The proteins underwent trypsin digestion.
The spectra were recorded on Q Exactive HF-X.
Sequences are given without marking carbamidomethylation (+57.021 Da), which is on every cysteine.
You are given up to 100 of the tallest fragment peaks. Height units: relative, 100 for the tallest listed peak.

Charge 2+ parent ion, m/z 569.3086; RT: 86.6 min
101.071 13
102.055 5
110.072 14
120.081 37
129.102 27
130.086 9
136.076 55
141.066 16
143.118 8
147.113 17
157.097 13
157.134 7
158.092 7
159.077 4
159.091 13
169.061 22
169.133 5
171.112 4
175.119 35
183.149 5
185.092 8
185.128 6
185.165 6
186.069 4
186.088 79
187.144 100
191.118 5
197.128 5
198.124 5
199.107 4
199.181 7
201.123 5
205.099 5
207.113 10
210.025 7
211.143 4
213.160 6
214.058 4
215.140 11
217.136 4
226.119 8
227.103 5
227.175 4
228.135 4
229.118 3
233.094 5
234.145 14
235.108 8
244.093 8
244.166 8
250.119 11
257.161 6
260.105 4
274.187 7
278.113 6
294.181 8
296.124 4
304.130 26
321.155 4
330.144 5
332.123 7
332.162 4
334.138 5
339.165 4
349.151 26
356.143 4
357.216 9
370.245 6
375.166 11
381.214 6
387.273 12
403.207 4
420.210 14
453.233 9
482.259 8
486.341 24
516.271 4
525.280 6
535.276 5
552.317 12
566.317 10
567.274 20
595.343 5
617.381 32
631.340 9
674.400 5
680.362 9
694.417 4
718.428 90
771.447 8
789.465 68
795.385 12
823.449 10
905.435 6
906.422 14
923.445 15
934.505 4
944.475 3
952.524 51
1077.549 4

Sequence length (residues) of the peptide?
A total of 10 residues.

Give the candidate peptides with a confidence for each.
ANYATMVLVR
Confidence: 99%

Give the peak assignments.
y6 = 718.43; b2 = 186.09; y7 = 789.47; imm Y = 136.08; y8 = 952.52; y1 = 175.12; y5 = 617.38; b3 = 349.15; y4 = 486.34; b2-NH3 = 169.06; y3 = 387.27; int. NY-CO = 250.12; int. YA-CO = 207.11; int. YA = 235.11; a2 = 158.09; b3-NH3 = 332.12; y2 = 274.19; int. VL = 213.16; int. VL-CO = 185.17; y3-NH3 = 370.25; y2-NH3 = 257.16; int. NY = 278.11; y9-NH3++ = 525.28; int. TM = 233.09; int. TM-CO = 205.10; a3 = 321.16; int. TMV = 332.16